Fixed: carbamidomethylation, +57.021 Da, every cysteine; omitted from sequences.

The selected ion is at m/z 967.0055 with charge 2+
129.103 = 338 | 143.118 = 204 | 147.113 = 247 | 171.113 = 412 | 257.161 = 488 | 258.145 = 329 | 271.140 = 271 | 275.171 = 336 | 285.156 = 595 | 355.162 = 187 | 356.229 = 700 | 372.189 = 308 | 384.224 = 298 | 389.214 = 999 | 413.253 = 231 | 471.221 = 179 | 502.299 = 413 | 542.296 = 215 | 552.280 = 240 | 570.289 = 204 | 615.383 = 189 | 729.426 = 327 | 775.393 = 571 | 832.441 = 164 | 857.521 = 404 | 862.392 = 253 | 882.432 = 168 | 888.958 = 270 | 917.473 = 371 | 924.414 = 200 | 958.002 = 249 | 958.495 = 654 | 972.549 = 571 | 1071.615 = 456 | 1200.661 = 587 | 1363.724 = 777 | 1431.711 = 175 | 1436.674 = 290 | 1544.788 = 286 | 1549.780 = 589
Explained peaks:
- y(3), 389.214
- y(11), 1363.724
- a(5), 356.229
- prec-NH3++, 958.495
- int(GGGL), 285.156
- y(13), 1549.780
- y(10), 1200.661
- y(13)++, 775.393
- y(8), 972.549
- y(2)-H2O, 257.161
- y(9), 1071.615
- y(4), 502.299
- int(GL), 171.113
- y(7), 857.521
- y(17)++, 917.473
- a(2), 129.103
- y(2), 275.171
- y(2)-NH3, 258.145
- y(6), 729.426
- y(3)-NH3, 372.189
- b(5), 384.224
- b(15), 1544.788
- b(4), 271.140
- y(16)++, 888.958
- b(9), 862.392
- prec-H2O++, 958.002
- y(1), 147.113
- b(7)-H2O, 552.280
- a(7), 542.296
- b(7), 570.289
- int(GL-CO), 143.118
- y(5), 615.383
- b(14), 1431.711
Hits: {"VGGGLGEYEVDKNLLNQK": "99%"}
PTMs: none
Molecular formula: C84H137N23O29
Precursor mass error: +0.6 ppm
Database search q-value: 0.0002
Order not fixed by the main ion series: G6-E7

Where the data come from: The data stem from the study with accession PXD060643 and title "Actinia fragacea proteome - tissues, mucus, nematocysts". Source species: Actinia fragacea. The protein sample was treated with trypsin for digestion. Measured on Q Exactive HF (HCD).